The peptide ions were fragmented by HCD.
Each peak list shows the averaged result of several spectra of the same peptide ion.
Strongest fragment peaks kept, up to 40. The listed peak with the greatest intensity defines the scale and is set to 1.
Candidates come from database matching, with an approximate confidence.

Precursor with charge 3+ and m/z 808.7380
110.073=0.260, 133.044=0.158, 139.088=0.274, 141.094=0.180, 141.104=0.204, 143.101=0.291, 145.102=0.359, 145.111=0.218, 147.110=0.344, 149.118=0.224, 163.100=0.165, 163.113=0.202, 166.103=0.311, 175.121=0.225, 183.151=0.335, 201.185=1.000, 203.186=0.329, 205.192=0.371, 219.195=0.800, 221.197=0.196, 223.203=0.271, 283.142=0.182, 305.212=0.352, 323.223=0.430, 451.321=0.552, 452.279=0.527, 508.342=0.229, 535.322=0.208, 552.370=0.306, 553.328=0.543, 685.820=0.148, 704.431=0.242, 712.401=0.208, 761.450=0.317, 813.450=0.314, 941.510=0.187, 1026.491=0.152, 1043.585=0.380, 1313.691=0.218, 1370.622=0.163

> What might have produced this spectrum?
  [iTRAQ8plex]-FTPTC[Carbamidomethyl]DTNEIQTC[Carbamidomethyl]TK[iTRAQ8plex] 0.99

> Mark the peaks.
mz,ion
451.321,y1
553.328,b2
452.279,b1
305.212,tag ion
813.450,y4
552.370,y2
535.322,b2-18
712.401,y3
941.510,y5
1370.622,b9
133.044,C(cam) immonium
1026.491,b6